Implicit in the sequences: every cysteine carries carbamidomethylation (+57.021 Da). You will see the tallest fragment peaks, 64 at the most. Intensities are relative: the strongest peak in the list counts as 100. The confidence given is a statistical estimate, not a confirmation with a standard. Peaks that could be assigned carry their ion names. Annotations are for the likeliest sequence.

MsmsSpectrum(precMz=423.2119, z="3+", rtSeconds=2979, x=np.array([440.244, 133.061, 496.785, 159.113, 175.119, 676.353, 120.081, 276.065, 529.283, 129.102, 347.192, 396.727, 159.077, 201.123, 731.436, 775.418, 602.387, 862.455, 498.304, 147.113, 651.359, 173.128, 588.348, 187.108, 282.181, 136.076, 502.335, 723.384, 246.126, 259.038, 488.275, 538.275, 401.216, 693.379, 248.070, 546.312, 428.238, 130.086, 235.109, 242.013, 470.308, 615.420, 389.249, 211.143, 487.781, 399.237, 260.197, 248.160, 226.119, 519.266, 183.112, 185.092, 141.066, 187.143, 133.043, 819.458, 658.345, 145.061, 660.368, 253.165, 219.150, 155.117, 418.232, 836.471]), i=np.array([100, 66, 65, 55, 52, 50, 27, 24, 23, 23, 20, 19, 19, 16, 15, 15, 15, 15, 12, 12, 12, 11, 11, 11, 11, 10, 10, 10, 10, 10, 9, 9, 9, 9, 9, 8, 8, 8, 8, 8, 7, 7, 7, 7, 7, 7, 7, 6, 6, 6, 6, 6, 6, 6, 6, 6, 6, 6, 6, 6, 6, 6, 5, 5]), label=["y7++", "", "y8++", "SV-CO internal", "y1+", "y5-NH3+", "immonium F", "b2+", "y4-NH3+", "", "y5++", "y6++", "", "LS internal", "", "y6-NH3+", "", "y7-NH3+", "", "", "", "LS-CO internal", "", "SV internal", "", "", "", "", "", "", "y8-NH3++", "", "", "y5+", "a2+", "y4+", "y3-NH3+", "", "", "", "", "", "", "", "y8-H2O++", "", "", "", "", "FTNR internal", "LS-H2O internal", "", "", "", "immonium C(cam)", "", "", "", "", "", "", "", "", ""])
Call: DCLSVFTNRR
Confidence: 99%
Next best: none
Calculated monoisotopic mass: 1266.6139 Da | Precursor error: -0.0 ppm | Backbone bonds with an ion: 6 of 9

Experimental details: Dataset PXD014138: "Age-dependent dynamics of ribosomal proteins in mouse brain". The biological material was derived from Mus musculus. The study examines how ribosomal protein composition changes with age in mouse brain tissues (cerebellum, hippocampus, cortex) compared with liver. Monosomes and polysomes were isolated at juvenile, young adult and mature adult ages and their proteins quantified by LC-MS/MS. Only one run is present, which appears to be a spectral library acquisition. Experimental condition: strain: CD-1 IGS. Digested with trypsin. The mass spectrometer was Orbitrap Fusion.